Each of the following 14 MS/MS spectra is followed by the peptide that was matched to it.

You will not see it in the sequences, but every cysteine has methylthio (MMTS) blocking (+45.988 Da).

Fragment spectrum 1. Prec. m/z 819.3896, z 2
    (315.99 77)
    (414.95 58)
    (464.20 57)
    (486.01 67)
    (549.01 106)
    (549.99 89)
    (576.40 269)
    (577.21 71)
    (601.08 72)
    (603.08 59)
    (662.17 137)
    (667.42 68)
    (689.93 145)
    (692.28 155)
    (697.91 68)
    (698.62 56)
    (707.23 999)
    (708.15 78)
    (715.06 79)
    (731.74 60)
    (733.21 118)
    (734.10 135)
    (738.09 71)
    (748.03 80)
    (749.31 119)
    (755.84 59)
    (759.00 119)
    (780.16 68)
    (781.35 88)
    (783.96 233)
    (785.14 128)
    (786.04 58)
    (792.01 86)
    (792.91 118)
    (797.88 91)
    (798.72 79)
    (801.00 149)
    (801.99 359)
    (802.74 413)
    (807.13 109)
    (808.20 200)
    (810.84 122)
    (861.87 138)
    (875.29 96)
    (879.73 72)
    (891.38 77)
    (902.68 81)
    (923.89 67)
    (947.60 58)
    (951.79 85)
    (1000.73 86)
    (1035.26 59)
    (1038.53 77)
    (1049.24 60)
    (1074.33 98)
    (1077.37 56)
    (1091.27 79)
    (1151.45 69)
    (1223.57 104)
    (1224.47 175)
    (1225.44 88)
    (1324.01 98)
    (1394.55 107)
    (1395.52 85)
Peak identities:
ion	m/z
y5	549.01
y6 +L	662.17
y7 +A	733.21
y10 +QNV	1074.33
y11 +C	1223.57
b3 +MIA	315.99
b4 +V	414.95
b6 +CQ	692.28
Best match: MIAVCQNVALSAEDK
Confidence in the match: 90%
Molecular formula: C67H116N18O23S3 | Theoretical neutral mass: 1636.7623 Da | Mass error: +1.4 ppm | Matched intensity: 11%

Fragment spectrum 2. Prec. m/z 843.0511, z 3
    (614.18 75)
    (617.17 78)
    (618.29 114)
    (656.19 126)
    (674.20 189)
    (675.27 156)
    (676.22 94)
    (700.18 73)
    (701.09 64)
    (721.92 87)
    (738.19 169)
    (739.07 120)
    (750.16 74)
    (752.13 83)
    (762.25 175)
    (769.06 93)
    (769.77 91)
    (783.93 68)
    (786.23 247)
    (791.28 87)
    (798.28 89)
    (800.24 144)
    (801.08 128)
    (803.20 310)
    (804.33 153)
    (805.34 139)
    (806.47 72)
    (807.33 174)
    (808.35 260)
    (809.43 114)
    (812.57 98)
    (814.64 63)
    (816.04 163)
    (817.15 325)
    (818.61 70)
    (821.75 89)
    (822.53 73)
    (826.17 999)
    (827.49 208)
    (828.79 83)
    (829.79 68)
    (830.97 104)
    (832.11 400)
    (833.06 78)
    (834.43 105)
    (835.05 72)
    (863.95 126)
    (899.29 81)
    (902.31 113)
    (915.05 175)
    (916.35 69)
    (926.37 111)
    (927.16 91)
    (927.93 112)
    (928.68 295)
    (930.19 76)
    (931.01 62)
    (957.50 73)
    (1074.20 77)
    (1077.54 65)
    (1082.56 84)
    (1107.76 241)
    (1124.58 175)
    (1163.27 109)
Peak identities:
ion	m/z
y6	617.17
y7 +G	674.20
y8 +E	803.20
y9 +I	916.35
y16++	800.24
b6	700.18
y8-NH3	786.23
y9-NH3	899.29
y7-H2O or b12++	656.19
y8 isotope	804.33
Best match: LHCTAQPMPDGLADDIEGGTVNAR
Confidence in the match: 90%
Molecular formula: C103H167N31O37S3 | Theoretical neutral mass: 2526.1301 Da | Mass error: +0.5 ppm | Matched intensity: 16%

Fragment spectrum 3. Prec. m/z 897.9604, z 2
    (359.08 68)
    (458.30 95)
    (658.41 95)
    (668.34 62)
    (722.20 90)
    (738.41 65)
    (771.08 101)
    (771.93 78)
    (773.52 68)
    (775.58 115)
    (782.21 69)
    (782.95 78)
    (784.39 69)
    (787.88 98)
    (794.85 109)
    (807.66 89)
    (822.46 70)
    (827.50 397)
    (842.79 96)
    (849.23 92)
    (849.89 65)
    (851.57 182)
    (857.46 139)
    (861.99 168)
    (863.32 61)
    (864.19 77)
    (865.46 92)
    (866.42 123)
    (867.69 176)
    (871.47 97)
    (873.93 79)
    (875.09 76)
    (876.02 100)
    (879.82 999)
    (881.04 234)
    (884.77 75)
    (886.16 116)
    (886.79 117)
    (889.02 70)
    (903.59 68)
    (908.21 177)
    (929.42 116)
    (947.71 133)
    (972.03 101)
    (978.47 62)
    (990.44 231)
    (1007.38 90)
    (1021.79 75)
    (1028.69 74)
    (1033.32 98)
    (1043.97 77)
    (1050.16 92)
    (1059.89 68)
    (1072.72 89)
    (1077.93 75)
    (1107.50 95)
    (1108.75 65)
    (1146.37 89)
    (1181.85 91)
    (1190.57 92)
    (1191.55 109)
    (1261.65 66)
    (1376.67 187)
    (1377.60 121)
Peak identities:
ion	m/z
y3 +IVK	359.08
y4 +V	458.30
y6 +SL	658.41
y9 +SAL	929.42
y11 +NM[Oxidation]	1190.57
y12 +A	1261.65
y13 +D	1376.67
y14++ +V	738.41
y15++ +I	794.85
b8-NH3	849.23
b10-NH3	1007.38
prec-H2O++	889.02
y13 isotope	1377.60
Best match: GCIVDANM[Oxidation]SALSLVIVK
Confidence in the match: 90%
Molecular formula: C76H135N19O24S3 | Theoretical neutral mass: 1793.9089 Da | Mass error: -1.5 ppm | Matched intensity: 17%

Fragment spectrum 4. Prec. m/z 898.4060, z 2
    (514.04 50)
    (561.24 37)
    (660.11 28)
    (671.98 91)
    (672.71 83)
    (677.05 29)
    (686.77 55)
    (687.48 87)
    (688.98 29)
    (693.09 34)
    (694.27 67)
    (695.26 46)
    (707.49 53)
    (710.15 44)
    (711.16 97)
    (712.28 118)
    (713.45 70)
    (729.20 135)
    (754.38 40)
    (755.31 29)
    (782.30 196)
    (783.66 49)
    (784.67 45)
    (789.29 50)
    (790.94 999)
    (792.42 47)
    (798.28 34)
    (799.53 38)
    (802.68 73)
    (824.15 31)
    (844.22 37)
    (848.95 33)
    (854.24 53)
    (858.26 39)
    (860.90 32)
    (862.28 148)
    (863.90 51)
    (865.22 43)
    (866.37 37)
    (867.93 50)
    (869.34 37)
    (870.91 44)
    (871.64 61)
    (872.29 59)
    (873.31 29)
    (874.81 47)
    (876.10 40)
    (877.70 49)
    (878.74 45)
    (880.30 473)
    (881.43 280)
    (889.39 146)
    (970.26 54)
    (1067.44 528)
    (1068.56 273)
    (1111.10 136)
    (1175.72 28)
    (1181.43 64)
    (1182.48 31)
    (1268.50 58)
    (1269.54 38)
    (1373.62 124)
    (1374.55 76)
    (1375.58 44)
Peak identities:
ion	m/z
y5	561.24
y6 +C	710.15
y8 +PY	970.26
y9 +P	1067.44
y10 +N	1181.43
y11 +S	1268.50
y14++ +PTN	790.94
b7	729.20
b7-H2O	711.16
b7-NH3	712.28
prec-H2O++	889.39
b7-NH3 isotope	713.45
y9 isotope	1068.56
y10 isotope	1182.48
y11 isotope	1269.54
Best match: TNPTNSNPPYCSLSVR
Confidence in the match: 99%
Molecular formula: C74H118N22O26S2 | Theoretical neutral mass: 1794.8029 Da | Mass error: -3.0 ppm | Matched intensity: 44%

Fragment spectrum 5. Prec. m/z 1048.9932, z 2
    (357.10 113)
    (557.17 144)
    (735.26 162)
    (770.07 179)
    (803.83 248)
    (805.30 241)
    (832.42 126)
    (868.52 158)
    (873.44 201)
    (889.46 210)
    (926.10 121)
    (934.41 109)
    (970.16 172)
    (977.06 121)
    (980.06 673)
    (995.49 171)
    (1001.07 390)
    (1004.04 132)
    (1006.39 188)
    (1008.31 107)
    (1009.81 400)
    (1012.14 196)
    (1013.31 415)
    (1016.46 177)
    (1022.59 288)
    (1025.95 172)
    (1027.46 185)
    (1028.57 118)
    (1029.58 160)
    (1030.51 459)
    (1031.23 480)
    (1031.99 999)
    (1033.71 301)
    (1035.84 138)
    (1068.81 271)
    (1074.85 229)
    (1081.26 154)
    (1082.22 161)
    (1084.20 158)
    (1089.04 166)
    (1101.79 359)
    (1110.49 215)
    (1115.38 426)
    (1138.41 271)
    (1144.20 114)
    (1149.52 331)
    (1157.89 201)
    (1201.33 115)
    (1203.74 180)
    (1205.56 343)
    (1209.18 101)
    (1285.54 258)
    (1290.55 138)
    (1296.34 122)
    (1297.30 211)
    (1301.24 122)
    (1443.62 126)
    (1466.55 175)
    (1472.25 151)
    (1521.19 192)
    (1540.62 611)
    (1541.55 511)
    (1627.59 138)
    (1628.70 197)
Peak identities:
ion	m/z
y10	1296.34
y11 +F	1443.62
y12 +P	1540.62
y13 +S	1627.59
b3 +VEQ	357.10
b5 +LS	557.17
y12 isotope	1541.55
Best match: VEQLSPFPYDLVQQECR
Confidence in the match: 90%
Molecular formula: C92H141N23O29S2 | Theoretical neutral mass: 2095.9707 Da | Mass error: +0.5 ppm | Matched intensity: 12%

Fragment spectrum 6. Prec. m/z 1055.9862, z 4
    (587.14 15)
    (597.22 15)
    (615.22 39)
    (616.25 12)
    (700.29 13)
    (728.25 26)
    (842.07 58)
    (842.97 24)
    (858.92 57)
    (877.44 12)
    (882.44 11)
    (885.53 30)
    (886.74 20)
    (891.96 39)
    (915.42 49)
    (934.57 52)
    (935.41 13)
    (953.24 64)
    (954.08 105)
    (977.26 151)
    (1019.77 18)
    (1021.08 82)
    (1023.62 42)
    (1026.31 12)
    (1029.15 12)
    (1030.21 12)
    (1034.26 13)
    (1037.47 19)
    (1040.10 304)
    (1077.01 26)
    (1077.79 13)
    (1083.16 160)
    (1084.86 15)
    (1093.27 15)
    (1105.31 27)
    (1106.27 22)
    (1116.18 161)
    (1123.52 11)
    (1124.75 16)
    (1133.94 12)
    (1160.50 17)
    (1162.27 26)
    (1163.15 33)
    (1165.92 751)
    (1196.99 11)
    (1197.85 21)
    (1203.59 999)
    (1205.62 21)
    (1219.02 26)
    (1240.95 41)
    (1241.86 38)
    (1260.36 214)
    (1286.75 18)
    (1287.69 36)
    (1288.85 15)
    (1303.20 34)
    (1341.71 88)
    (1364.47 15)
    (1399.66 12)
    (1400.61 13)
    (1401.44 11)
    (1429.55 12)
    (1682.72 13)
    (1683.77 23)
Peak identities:
ion	m/z
y8	885.53
y15++	842.07
y21++	1219.02
y24+++ +AVH	915.42
y26+++ +GG	953.24
y27+++ +A	977.26
b6	615.22
b7 +I	728.25
b10 +CVE	1105.31
b6 isotope	616.25
b10 isotope	1106.27
Best match: AEDEGIICVEGMAGGAVHIDYNCVPSVIYTHPEVAWVGK
Confidence in the match: 90%
Molecular formula: C185H282N46O57S5 | Theoretical neutral mass: 4219.9186 Da | Mass error: -0.7 ppm | Matched intensity: 12%

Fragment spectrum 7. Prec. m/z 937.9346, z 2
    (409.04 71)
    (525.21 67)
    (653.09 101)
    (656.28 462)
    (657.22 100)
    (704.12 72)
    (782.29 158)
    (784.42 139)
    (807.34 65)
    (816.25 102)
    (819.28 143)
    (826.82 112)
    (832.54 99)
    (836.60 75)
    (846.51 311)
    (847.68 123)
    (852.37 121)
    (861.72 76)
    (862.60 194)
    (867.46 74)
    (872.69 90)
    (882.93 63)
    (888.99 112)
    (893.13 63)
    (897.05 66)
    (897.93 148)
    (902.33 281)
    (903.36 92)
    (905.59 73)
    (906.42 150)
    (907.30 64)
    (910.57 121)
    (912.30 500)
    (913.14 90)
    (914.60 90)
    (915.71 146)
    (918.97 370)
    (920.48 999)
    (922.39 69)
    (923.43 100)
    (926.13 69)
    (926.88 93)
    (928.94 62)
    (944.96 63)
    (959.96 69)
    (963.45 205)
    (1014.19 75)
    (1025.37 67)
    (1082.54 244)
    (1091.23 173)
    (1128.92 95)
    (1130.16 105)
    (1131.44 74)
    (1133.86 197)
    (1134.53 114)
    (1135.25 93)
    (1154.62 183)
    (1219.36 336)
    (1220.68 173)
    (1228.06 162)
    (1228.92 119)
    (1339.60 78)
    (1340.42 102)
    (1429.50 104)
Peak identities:
ion	m/z
y6	656.28
y7 +Q	784.42
y9 +GA	912.30
y10 +L	1025.37
y11 +G	1082.54
y14 +GEA	1339.60
b10	963.45
b12 +GA	1091.23
b13 +Q	1219.36
b15 +PI	1429.50
b7-H2O	704.12
prec-H2O++	928.94
y6 isotope	657.22
y9 isotope	913.14
Best match: CDSALGEAGLGAQPIDAQI
Confidence in the match: 90%
Molecular formula: C77H127N21O29S2 | Theoretical neutral mass: 1873.8550 Da | Mass error: -0.2 ppm | Matched intensity: 28%

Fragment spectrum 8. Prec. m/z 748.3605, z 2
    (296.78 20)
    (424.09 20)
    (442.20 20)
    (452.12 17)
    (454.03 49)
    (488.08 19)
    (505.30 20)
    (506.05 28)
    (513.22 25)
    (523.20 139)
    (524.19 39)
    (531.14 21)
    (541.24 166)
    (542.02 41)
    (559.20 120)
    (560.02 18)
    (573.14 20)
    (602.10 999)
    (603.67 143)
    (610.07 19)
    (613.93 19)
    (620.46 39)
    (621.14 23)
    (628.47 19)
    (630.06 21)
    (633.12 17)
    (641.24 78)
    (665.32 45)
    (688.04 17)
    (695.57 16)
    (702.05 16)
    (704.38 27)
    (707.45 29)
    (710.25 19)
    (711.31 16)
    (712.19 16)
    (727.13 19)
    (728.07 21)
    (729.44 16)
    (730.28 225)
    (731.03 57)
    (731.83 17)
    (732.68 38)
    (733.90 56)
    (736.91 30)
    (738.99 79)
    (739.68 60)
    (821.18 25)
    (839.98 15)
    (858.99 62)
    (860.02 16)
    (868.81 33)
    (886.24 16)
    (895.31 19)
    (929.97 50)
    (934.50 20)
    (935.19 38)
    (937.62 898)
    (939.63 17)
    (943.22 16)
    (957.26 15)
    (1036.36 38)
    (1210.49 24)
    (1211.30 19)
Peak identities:
ion	m/z
y9	937.62
y10 +V	1036.36
y12 +SS	1210.49
y13++ +A	641.24
b6	559.20
b5-H2O	442.20
b6-H2O	541.24
a6	531.14
b6 isotope	560.02
y12 isotope	1211.30
Best match: TLASSVPADTGCTVK
Confidence in the match: 99%
Molecular formula: C61H106N16O23S2 | Theoretical neutral mass: 1494.7058 Da | Mass error: +0.4 ppm | Matched intensity: 33%

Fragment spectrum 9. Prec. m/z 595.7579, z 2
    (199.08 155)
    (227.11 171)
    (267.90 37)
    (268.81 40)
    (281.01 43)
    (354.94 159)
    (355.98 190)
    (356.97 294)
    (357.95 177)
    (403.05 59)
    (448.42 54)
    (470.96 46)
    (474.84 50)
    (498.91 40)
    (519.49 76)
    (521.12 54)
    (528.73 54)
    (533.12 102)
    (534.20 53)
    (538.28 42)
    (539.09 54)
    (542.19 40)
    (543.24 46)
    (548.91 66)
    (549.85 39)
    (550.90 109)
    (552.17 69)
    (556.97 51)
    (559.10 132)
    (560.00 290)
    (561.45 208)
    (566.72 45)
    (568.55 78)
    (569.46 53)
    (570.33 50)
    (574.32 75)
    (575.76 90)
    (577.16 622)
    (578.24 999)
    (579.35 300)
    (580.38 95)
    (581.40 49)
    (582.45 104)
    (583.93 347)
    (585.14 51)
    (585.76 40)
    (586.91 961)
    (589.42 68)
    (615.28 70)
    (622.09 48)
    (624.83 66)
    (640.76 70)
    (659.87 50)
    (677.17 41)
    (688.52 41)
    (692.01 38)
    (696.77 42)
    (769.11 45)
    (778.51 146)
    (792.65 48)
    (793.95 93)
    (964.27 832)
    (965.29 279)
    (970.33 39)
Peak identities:
ion	m/z
y5	615.28
y8 +GEY	964.27
b2 +II	227.11
a2	199.08
prec-H2O++	586.91
y8 isotope	965.29
Best match: IIGEYCGLCK
Confidence in the match: 90%
Molecular formula: C50H83N11O14S4 | Theoretical neutral mass: 1189.5004 Da | Mass error: +0.7 ppm | Matched intensity: 27%

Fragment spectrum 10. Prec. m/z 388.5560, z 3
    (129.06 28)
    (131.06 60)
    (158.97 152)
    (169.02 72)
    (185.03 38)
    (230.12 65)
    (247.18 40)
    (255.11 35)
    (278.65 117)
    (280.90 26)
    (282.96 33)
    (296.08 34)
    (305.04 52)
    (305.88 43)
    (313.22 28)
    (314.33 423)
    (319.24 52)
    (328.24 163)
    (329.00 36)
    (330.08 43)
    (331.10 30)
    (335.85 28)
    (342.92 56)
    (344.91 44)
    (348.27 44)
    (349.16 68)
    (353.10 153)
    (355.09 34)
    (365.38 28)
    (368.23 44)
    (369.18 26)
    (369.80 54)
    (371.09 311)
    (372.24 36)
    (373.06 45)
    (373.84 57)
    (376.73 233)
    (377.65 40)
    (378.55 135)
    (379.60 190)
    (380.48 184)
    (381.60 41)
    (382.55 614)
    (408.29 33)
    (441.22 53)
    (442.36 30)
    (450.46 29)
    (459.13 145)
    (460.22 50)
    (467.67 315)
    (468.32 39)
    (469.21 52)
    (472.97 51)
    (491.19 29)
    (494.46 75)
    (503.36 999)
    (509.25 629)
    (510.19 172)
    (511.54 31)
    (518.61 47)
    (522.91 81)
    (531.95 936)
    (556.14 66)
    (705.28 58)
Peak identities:
ion	m/z
y4	509.25
y6 +PV	705.28
y6++	353.10
y8++ +TQ	467.67
y9++ +A	503.36
y10++ +G	531.95
b2 +TG	158.97
b5 +ATQ	459.13
b6 +P	556.14
b7++ +V	328.24
b8++ +P	376.73
y4-H2O	491.19
y10-H2O++	522.91
b6++ or y7+++	278.65
prec-H2O+++	382.55
b5 isotope	460.22
y4 isotope	510.19
Best match: TGATQPVPHKK
Confidence in the match: 99%
Molecular formula: C51H86N16O15 | Theoretical neutral mass: 1162.6459 Da | Mass error: +0.3 ppm | Matched intensity: 62%

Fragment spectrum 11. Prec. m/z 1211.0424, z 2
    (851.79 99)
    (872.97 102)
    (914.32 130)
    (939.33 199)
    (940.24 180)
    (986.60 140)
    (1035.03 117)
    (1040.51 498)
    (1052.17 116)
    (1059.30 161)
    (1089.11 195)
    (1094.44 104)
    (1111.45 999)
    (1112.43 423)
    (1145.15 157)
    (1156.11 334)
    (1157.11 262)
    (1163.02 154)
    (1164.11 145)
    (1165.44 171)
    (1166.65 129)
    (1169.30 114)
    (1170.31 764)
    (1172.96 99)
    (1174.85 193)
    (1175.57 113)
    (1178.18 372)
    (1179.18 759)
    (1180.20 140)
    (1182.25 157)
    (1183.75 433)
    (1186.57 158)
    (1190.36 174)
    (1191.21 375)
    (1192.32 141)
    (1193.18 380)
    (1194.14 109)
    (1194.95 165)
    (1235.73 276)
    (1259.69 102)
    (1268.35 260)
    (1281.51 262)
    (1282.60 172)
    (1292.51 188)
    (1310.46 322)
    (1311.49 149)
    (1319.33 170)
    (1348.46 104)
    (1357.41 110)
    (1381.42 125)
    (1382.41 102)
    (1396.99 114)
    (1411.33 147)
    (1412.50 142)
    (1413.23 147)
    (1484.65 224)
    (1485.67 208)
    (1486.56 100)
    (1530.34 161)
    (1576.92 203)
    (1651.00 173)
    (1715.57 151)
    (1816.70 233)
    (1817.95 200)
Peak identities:
ion	m/z
y8	939.33
y9 +T	1040.51
y10 +A	1111.45
y12 +AV	1281.51
y14 +GM[Oxidation]	1485.67
y16 +DD	1715.57
y17 +T	1816.70
b13	1310.46
b14 +A	1381.42
y10-NH3	1094.44
b13-H2O	1292.51
y10 isotope	1112.43
y12 isotope	1282.60
b13 isotope	1311.49
b14 isotope	1382.41
y14 isotope	1486.56
Best match: VSCLGVTDDGM[Oxidation]AVATGSWDSFLK
Confidence in the match: 90%
Molecular formula: C103H161N25O36S3 | Theoretical neutral mass: 2420.0698 Da | Mass error: +0.2 ppm | Matched intensity: 30%

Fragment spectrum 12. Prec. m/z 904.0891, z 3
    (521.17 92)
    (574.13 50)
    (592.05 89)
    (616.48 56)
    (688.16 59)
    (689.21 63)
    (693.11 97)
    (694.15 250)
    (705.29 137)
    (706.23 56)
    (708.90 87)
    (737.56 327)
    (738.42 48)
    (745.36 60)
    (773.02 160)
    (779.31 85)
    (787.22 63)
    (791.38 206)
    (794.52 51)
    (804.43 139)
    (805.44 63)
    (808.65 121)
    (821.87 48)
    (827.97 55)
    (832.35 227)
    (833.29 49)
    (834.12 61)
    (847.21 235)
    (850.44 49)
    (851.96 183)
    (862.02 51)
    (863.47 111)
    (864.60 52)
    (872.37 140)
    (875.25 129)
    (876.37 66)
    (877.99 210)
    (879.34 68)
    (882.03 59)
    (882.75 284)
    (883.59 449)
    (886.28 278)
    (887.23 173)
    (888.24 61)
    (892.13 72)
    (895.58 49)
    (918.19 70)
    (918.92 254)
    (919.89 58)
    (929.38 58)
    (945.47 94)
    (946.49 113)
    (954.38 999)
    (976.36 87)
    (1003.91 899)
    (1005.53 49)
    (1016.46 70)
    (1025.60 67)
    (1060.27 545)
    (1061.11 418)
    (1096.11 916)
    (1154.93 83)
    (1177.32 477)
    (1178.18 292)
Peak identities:
ion	m/z
y13++	708.90
y14++ +G	737.56
y15++ +A	773.02
y16++ +A	808.65
y17++ +C	882.75
y19++ +AA	954.38
y20++ +V	1003.91
y21++ +L	1060.27
b6	592.05
b7 +L	705.29
b8 +V	804.43
b9 +A	875.25
b6-H2O	574.13
b10-NH3	929.38
b10 or b20++	946.49
b8 isotope	805.44
b9 isotope	876.37
Best match: EGGQYGLVAACAAGGQGHAM[Oxidation]IVEAYPK
Confidence in the match: 90%
Molecular formula: C116H180N32O37S3 | Theoretical neutral mass: 2709.2349 Da | Mass error: +3.9 ppm | Matched intensity: 39%

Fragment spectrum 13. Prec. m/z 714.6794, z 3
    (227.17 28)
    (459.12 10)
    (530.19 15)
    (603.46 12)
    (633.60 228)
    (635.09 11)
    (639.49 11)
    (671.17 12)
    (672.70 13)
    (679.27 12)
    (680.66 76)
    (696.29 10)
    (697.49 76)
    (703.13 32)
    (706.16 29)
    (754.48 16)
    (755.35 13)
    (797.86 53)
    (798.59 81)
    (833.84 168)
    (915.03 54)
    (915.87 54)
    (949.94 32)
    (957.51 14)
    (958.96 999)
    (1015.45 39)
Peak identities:
ion	m/z
y15++	833.84
y16++ +Y	915.03
y18++ +LS	1015.45
b2 +LL	227.17
y17-H2O+++	633.60
Best match: LLSYASYCIEHGDLELAAK
Confidence in the match: 90%
Molecular formula: C95H148N22O30S2 | Theoretical neutral mass: 2141.0173 Da | Mass error: -0.4 ppm | Matched intensity: 25%

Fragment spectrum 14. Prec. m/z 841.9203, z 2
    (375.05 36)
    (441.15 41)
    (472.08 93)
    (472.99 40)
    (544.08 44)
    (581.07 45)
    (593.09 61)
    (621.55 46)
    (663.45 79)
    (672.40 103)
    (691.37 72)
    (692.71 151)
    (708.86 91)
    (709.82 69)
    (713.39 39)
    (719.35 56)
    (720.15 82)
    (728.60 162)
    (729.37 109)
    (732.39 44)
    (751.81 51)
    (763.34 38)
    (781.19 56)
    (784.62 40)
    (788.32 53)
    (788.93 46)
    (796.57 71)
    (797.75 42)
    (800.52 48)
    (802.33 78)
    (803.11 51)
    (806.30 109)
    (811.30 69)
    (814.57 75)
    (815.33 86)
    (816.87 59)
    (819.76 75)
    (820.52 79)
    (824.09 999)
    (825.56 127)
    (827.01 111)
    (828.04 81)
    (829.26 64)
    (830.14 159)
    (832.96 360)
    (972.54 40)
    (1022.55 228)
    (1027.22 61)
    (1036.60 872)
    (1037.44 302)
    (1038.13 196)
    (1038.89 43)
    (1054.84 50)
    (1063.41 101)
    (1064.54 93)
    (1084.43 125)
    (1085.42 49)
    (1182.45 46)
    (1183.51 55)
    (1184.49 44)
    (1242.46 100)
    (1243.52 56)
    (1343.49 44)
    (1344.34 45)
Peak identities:
ion	m/z
y3 +TVR	375.05
y10	1084.43
y12 +GT	1242.46
y13 +T	1343.49
y13++	672.40
b4	441.15
b8	713.39
prec-H2O++	832.96
y10 isotope	1085.42
y12 isotope	1243.52
y13 isotope	1344.34
Best match: ILLTGTGGNNCFATVR
Confidence in the match: 99%
Molecular formula: C71H119N21O22S2 | Theoretical neutral mass: 1681.8280 Da | Mass error: -1.2 ppm | Matched intensity: 14%

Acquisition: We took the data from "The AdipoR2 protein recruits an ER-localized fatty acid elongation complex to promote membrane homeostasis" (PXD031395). The study's record names Caenorhabditis elegans and Homo sapiens. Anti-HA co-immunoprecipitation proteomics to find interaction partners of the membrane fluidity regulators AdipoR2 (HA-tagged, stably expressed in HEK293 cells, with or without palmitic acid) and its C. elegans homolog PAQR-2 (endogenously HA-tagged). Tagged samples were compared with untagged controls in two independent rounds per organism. Sample details: material: whole worms; genotype: HA::PAQR-2 (endogenous tag); extract: anti-HA immunoprecipitate; method: Orbitrap Fusion, CID ion trap. Proteolytic enzyme: trypsin. Method used for fragmentation: CID. MS2 resolution: low (0.5 m/z tolerance).